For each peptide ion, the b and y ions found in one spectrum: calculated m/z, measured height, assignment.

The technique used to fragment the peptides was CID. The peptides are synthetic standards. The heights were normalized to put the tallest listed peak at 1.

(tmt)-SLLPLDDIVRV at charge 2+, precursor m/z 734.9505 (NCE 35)
	274.187 | 0.020 y(2)
	317.202 | 0.190 b(1)
	373.256 | 0.020 y(3)
	430.286 | 0.490 b(2)
	486.340 | 0.780 y(4)
	543.370 | 1.000 b(3)
	601.367 | 0.970 y(5)
	640.423 | 0.020 b(4)
	676.411 | 0.310 b(10)(2+)
	716.394 | 0.050 y(6)
	753.507 | 0.060 b(5)
	829.478 | 0.030 y(7)
	868.534 | 0.860 b(6)
	926.531 | 0.990 y(8)
	983.561 | 0.870 b(7)
	1039.615 | 0.250 y(9)
	1096.645 | 0.120 b(8)
	1152.699 | 0.140 y(10)
	1195.714 | 0.080 b(9)

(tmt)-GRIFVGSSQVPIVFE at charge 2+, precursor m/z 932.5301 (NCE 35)
	295.129 | 0.020 y(2)
	394.197 | 0.020 y(3)
	443.293 | 0.010 b(2)
	517.303 | 0.020 b(8)(2+)
	556.377 | 0.010 b(3)
	581.333 | 0.230 b(9)(2+)
	604.334 | 0.190 y(5)
	630.867 | 0.450 b(10)(2+)
	679.393 | 0.350 b(11)(2+)
	703.445 | 0.050 b(4)
	735.935 | 1.000 b(12)(2+)
	785.469 | 0.710 b(13)(2+)
	802.514 | 0.070 b(5)
	831.461 | 0.030 y(7)
	859.004 | 0.280 b(14)(2+)
	859.535 | 0.220 b(6)
	946.567 | 0.020 b(7)
	1033.599 | 0.020 b(8)
	1161.658 | 0.130 b(9)
	1260.726 | 0.820 b(10)
	1470.863 | 0.080 b(12)
	1569.931 | 0.050 b(13)

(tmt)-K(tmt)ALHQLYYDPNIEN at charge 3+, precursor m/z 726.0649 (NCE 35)
	262.103 | 0.024 y(2)
	575.379 | 0.084 b(6)(2+)
	586.283 | 0.145 y(5)
	587.428 | 0.048 b(1)
	656.911 | 0.120 b(7)(2+)
	658.465 | 0.036 b(2)
	701.310 | 0.024 y(6)
	703.323 | 0.012 y(11)(2+)
	738.442 | 0.096 b(8)(2+)
	795.956 | 1.000 b(9)(2+)
	844.482 | 0.024 b(10)(2+)
	901.504 | 0.590 b(11)(2+)
	958.046 | 0.964 b(12)(2+)
	1022.567 | 0.120 b(13)(2+)

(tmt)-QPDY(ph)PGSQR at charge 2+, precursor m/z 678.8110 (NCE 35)
	303.178 | 0.040 y(2)
	358.229 | 0.670 b(1)
	390.210 | 0.040 y(3)
	447.231 | 0.030 y(4)
	455.282 | 0.010 b(2)
	500.200 | 0.030 y(8)(2+)
	544.284 | 0.200 y(5)
	570.308 | 1.000 b(3)
	787.313 | 0.750 y(6)
	813.338 | 0.240 b(4)
	902.340 | 0.050 y(7)
	910.391 | 0.010 b(5)
	967.412 | 0.060 b(6)
	999.393 | 0.670 y(8)
	1054.444 | 0.010 b(7)
	1182.503 | 0.070 b(8)

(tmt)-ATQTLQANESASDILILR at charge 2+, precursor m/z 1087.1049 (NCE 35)
	401.287 | 0.100 y(3)
	402.255 | 0.150 b(2)
	514.371 | 0.110 y(4)
	530.314 | 0.260 b(3)
	558.817 | 0.020 y(10)(2+)
	627.455 | 1.000 y(5)
	631.361 | 0.420 b(4)
	651.357 | 0.020 y(12)(2+)
	742.482 | 0.130 y(6)
	744.445 | 0.580 b(5)
	822.452 | 0.040 y(15)(2+)
	829.514 | 0.200 y(7)
	872.504 | 0.790 b(6)
	886.481 | 0.020 y(16)(2+)
	900.551 | 0.160 y(8)
	943.541 | 0.450 b(7)
	987.583 | 0.730 y(9)
	1057.584 | 0.250 b(8)
	1116.626 | 0.200 y(10)
	1186.627 | 0.510 b(9)
	1230.669 | 0.560 y(11)
	1273.659 | 0.140 b(10)
	1301.706 | 0.760 y(12)
	1344.696 | 0.140 b(11)
	1429.765 | 0.560 y(13)
	1431.728 | 0.110 b(12)
	1542.849 | 0.360 y(14)
	1546.755 | 0.930 b(13)
	1643.896 | 0.340 y(15)
	1659.839 | 0.130 b(14)
	1771.955 | 0.150 y(16)
	1772.923 | 0.170 b(15)
	1873.003 | 0.220 y(17)
	1886.007 | 0.100 b(16)
	1999.091 | 0.140 b(17)

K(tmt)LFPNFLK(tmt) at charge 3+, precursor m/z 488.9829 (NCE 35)
	309.712 | 0.020 b(3)(2+)
	318.718 | 0.020 y(3)(2+)
	375.739 | 0.010 y(4)(2+)
	376.276 | 0.240 y(1)
	415.260 | 0.140 b(5)(2+)
	424.266 | 1.000 y(5)(2+)
	471.349 | 0.070 b(2)
	497.800 | 0.080 y(6)(2+)
	545.337 | 0.290 b(7)(2+)
	618.418 | 0.420 b(3)
	636.428 | 0.040 y(3)
	750.471 | 0.010 y(4)
	829.513 | 0.010 b(5)

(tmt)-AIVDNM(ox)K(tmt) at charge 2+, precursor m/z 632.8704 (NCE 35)
	301.207 | 0.400 b(1)
	376.276 | 1.000 y(1)
	414.291 | 0.600 b(2)
	513.360 | 0.600 b(3)
	523.311 | 0.400 y(2)
	628.387 | 0.600 b(4)
	742.430 | 0.400 b(5)
	752.381 | 0.600 y(4)
	851.449 | 0.400 y(5)
	889.465 | 0.400 b(6)

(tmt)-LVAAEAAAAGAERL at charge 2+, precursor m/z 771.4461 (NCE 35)
	288.203 | 0.100 y(2)
	343.254 | 0.160 b(1)
	344.193 | 0.040 y(7)(2+)
	379.711 | 0.020 y(8)(2+)
	415.230 | 0.040 y(9)(2+)
	417.246 | 0.040 y(3)
	442.323 | 0.170 b(2)
	479.751 | 0.010 y(10)(2+)
	488.283 | 0.140 y(4)
	513.360 | 0.120 b(3)
	515.270 | 0.040 y(11)(2+)
	545.304 | 0.070 y(5)
	550.788 | 0.030 y(12)(2+)
	584.397 | 0.160 b(4)
	600.323 | 0.300 y(13)(2+)
	616.341 | 0.060 y(6)
	687.378 | 0.120 y(7)
	705.899 | 1.000 b(13)(2+)
	713.440 | 0.250 b(5)
	758.416 | 0.040 y(8)
	784.477 | 0.090 b(6)
	829.453 | 0.130 y(9)
	855.514 | 0.120 b(7)
	926.551 | 0.080 b(8)
	958.495 | 0.070 y(10)
	997.588 | 0.070 b(9)
	1029.532 | 0.090 y(11)
	1054.609 | 0.120 b(10)
	1100.569 | 0.190 y(12)
	1125.646 | 0.030 b(11)
	1199.638 | 0.210 y(13)
	1254.689 | 0.070 b(12)

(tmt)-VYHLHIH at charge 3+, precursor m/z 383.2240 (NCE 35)
	136.078 | 0.010 Y immonium
	156.077 | 0.490 y(1)
	203.614 | 0.040 y(3)(2+)
	260.156 | 0.180 y(4)(2+)
	269.161 | 0.200 y(2)
	315.184 | 0.590 b(3)(2+)
	328.685 | 0.060 y(5)(2+)
	329.239 | 0.090 b(1)
	371.726 | 0.190 b(4)(2+)
	406.220 | 0.340 y(3)
	410.217 | 0.020 y(6)(2+)
	440.256 | 1.000 b(5)(2+)
	492.302 | 0.600 b(2)
	496.798 | 0.450 b(6)(2+)
	519.304 | 0.400 y(4)
	629.361 | 0.360 b(3)
	656.363 | 0.010 y(5)
	742.445 | 0.210 b(4)

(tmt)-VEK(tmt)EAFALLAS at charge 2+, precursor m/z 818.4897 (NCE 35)
	458.281 | 0.010 b(2)
	508.313 | 0.040 b(5)(2+)
	581.847 | 0.130 b(6)(2+)
	617.366 | 0.480 b(7)(2+)
	673.908 | 1.000 b(8)(2+)
	730.450 | 0.970 b(9)(2+)
	765.968 | 0.750 b(10)(2+)
	944.582 | 0.010 b(4)
	1015.619 | 0.020 b(5)
	1162.687 | 0.020 b(6)
	1233.724 | 0.020 b(7)
	1346.808 | 0.010 b(8)

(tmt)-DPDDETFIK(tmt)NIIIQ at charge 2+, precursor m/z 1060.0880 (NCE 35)
	345.197 | 0.110 b(1)
	557.277 | 0.130 b(3)
	672.304 | 0.250 b(4)
	760.406 | 0.100 b(9)(2+)
	801.346 | 0.040 b(5)
	817.427 | 0.380 b(10)(2+)
	873.969 | 0.430 b(11)(2+)
	902.394 | 0.020 b(6)
	930.511 | 1.000 b(12)(2+)
	957.629 | 0.050 y(6)
	987.053 | 0.430 b(13)(2+)
	1049.463 | 0.010 b(7)
	1070.714 | 0.010 y(7)
	1162.547 | 0.060 b(8)
	1217.782 | 0.020 y(8)
	1318.830 | 0.030 y(9)
	1447.872 | 0.100 y(10)
	1519.804 | 0.010 b(9)
	1562.899 | 0.060 y(11)
	1774.979 | 0.070 y(13)

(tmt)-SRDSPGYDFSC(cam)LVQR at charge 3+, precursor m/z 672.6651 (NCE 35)
	237.155 | 0.020 b(2)(2+)
	294.669 | 0.240 b(3)(2+)
	303.178 | 0.030 y(2)
	317.202 | 0.020 b(1)
	338.184 | 0.070 y(5)(2+)
	386.711 | 0.020 b(5)(2+)
	402.246 | 0.050 y(3)
	415.222 | 0.030 b(6)(2+)
	455.234 | 0.020 y(7)(2+)
	473.303 | 0.040 b(2)
	496.754 | 0.070 b(7)(2+)
	512.748 | 0.010 y(8)(2+)
	515.330 | 0.080 y(4)
	554.267 | 1.000 b(8)(2+)
	588.330 | 0.120 b(3)
	594.279 | 0.030 y(9)(2+)
	622.790 | 0.070 y(10)(2+)
	627.801 | 0.120 b(9)(2+)
	714.832 | 0.030 y(12)(2+)
	751.333 | 0.120 b(11)(2+)
	762.393 | 0.180 y(6)
	772.415 | 0.050 b(5)
	807.875 | 0.120 b(12)(2+)
	829.437 | 0.020 b(6)
	850.396 | 0.020 y(14)(2+)
	857.409 | 0.080 b(13)(2+)
	909.461 | 0.370 y(7)
	921.438 | 0.070 b(14)(2+)
	992.500 | 0.020 b(7)
	1024.488 | 0.070 y(8)
	1107.527 | 0.030 b(8)
	1187.551 | 0.050 y(9)
	1244.573 | 0.020 y(10)
	1341.627 | 0.030 y(11)
	1428.658 | 0.050 y(12)

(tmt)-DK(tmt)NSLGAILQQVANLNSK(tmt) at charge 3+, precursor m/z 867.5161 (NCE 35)
	345.197 | 0.190 b(1)
	351.731 | 0.010 b(2)(2+)
	376.276 | 0.220 y(1)
	452.269 | 0.020 b(4)(2+)
	463.308 | 0.160 y(2)
	487.795 | 0.020 y(7)(2+)
	508.811 | 0.040 b(5)(2+)
	537.321 | 0.070 b(6)(2+)
	572.840 | 0.250 b(7)(2+)
	577.351 | 0.390 y(3)
	615.854 | 0.110 y(9)(2+)
	629.382 | 0.550 b(8)(2+)
	672.396 | 0.040 y(10)(2+)
	685.924 | 0.430 b(9)(2+)
	690.435 | 0.240 y(4)
	702.455 | 0.050 b(2)
	728.938 | 0.020 y(11)(2+)
	749.953 | 0.430 b(10)(2+)
	764.456 | 0.040 y(12)(2+)
	792.967 | 0.110 y(13)(2+)
	804.478 | 0.460 y(5)
	813.983 | 1.000 b(11)(2+)
	816.498 | 0.090 b(3)
	849.509 | 0.350 y(14)(2+)
	875.515 | 0.510 y(6)
	893.025 | 0.020 y(15)(2+)
	899.035 | 0.390 b(13)(2+)
	903.530 | 0.050 b(4)
	950.047 | 0.030 y(16)(2+)
	956.057 | 0.240 b(14)(2+)
	974.583 | 0.340 y(7)
	1012.599 | 0.360 b(15)(2+)
	1016.614 | 0.070 b(5)
	1069.620 | 0.180 b(16)(2+)
	1073.635 | 0.040 b(6)
	1102.642 | 0.180 y(8)
	1113.136 | 0.100 b(17)(2+)
	1128.676 | 0.350 y(17)(2+)
	1144.673 | 0.060 b(7)
	1230.700 | 0.120 y(9)
	1257.757 | 0.110 b(8)
	1343.784 | 0.080 y(10)
	1370.841 | 0.090 b(9)
	1498.899 | 0.050 b(10)
	1584.927 | 0.010 y(13)
	1626.958 | 0.020 b(11)

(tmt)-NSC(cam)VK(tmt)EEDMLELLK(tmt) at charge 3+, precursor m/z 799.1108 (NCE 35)
	344.213 | 0.040 b(1)
	376.276 | 0.180 y(1)
	431.245 | 0.020 b(2)
	488.309 | 0.010 y(6)(2+)
	489.360 | 0.170 y(2)
	524.305 | 0.060 b(5)(2+)
	588.826 | 0.120 b(6)(2+)
	591.276 | 0.030 b(3)
	602.444 | 0.230 y(3)
	653.347 | 0.200 b(7)(2+)
	674.865 | 0.030 y(9)(2+)
	690.344 | 0.030 b(4)
	710.861 | 1.000 b(8)(2+)
	731.486 | 0.230 y(4)
	776.381 | 0.150 b(9)(2+)
	832.923 | 0.310 b(10)(2+)
	844.570 | 0.100 y(5)
	853.494 | 0.060 y(10)(2+)
	897.444 | 0.610 b(11)(2+)
	903.028 | 0.030 y(11)(2+)
	953.986 | 0.200 b(12)(2+)
	975.611 | 0.490 y(6)
	983.044 | 0.030 y(12)(2+)
	1010.528 | 0.140 b(13)(2+)
	1026.560 | 0.110 y(13)(2+)
	1090.638 | 0.080 y(7)
	1219.681 | 0.050 y(8)
	1348.723 | 0.020 y(9)
	1420.714 | 0.010 b(8)